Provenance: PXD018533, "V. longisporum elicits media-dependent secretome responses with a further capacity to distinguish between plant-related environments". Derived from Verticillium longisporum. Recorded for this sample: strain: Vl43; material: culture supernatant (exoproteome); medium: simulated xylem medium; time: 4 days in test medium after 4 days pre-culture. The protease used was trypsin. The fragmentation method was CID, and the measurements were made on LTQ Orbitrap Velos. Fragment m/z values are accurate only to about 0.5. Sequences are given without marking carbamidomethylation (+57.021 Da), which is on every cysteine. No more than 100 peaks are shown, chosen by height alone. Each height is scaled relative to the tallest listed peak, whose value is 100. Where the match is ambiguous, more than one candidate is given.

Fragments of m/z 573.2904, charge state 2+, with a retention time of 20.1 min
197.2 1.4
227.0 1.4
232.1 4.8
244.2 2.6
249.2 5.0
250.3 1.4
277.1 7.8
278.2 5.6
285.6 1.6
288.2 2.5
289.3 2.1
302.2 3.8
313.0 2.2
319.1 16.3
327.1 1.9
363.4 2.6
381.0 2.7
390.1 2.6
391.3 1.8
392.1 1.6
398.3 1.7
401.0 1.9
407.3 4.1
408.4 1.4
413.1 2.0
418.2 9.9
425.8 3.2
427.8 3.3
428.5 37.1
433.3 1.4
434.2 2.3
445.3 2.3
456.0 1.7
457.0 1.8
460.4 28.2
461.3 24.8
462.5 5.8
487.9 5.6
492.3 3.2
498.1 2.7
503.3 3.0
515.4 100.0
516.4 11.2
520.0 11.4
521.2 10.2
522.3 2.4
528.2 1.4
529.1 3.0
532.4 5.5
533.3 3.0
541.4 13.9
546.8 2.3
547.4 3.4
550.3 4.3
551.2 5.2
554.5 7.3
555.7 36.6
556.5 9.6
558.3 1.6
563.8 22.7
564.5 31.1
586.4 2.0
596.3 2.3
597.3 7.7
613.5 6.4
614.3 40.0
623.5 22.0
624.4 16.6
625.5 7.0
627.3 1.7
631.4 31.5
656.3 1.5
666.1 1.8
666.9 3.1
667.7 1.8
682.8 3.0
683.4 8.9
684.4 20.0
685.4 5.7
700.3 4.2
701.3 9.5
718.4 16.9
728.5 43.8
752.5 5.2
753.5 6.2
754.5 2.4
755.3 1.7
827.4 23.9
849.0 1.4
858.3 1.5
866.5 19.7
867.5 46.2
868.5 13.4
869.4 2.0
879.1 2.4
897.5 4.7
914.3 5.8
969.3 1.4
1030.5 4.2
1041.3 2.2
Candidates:
  NGM(ox)VNVSPVGR (prob. 99%)
Mods: oxidation on M3 | Error: +0.3 ppm | Bond coverage: 6 of 10 | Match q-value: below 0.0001 | Neutral mass: 1144.566 Da
Explained peaks: 232.1 = y2+ | 302.2 = b3-NH3+ | 319.1 = b3+ | 418.2 = b4+ | 428.5 = y4+ | 515.4 = y5+ | 516.4 = y5+ iso1 | 532.4 = b5+ | 564.5 = parent-H2O++ | 614.3 = y6+ | 631.4 = b6+ | 701.3 = b7-NH3+ | 718.4 = b7+ | 728.5 = y7+ | 827.4 = y8+ | 897.5 = b9-NH3+